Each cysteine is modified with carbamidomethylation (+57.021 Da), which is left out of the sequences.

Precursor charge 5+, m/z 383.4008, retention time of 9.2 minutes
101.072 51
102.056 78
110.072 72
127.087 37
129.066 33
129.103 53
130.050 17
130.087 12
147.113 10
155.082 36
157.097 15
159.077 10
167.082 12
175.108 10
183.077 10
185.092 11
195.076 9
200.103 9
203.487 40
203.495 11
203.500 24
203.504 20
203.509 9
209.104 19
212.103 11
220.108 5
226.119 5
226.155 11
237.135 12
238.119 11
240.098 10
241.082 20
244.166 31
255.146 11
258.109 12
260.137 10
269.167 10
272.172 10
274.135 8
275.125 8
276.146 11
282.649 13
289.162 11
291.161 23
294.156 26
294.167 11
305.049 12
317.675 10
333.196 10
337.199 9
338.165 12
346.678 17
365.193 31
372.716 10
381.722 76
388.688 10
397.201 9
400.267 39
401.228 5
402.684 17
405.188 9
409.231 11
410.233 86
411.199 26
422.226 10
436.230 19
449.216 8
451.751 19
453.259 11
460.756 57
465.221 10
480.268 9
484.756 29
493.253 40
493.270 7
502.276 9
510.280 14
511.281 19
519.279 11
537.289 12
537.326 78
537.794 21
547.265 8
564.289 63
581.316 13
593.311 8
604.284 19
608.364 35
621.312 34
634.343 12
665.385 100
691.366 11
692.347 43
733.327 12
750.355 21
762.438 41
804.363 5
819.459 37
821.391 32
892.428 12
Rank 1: AGVHAQQEATTGPGAHRPK
Chance of being right: 0.99
Chemical formula: C80H129N29O26 | Precursor mass error: +0.7 ppm | Share of listed intensity explained: 73% | Backbone bonds with an ion: 16 of 18 | Protein: Structure-specific endonuclease subunit SLX4 (SLX4, Q8IY92) | Species: Homo sapiens
Peak assignments: y1+ at 147.113, y2+ at 244.166, y3+ at 400.267, y4+ at 537.326, y4++ at 269.167, y5+ at 608.364, y6+ at 665.385, y6++ at 333.196, y7+ at 762.438, y7++ at 381.722, y8+ at 819.459, y8++ at 410.233, y9++ at 460.756, y10++ at 511.281, y14+++ at 493.253, b2+ at 129.066, b4+ at 365.193, b5+ at 436.230, b6+ at 564.289, b6++ at 282.649, b7+ at 692.347, b7++ at 346.678, b8+ at 821.391, b8++ at 411.199, b9+ at 892.428, y1-H2O+ at 129.103, y1-NH3+ at 130.087, y2-H2O+ at 226.155, y9-H2O++ at 451.751, y10-H2O++ at 502.276, y11-H2O++ at 537.794, b6-NH3+ at 547.265, b6-NH3++ at 274.135, b7-NH3++ at 338.165, b8-NH3+ at 804.363, b8-NH3++ at 402.684, a2+ at 101.072, a4+ at 337.199, internal GP-CO at 127.087, internal GP at 155.082, internal GV at 157.097, internal TG at 159.077, internal AQ at 200.103, internal HA at 209.104, internal GPG at 212.103, internal PGA at 226.119, internal VH at 237.135, internal QE-H2O at 240.098, internal QE at 258.109, internal GVH at 294.156, internal HR at 294.167, internal GAHR at 422.226, internal HAQQ at 465.221, internal PGAHR at 519.279, immonium E at 102.056, immonium H at 110.072

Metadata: The biological material was derived from Homo sapiens. Sample conditions: strain: U2OS; material: cells; method: Q Exactive HF. Enzyme used for proteolysis: trypsin. Acquired with HCD fragmentation.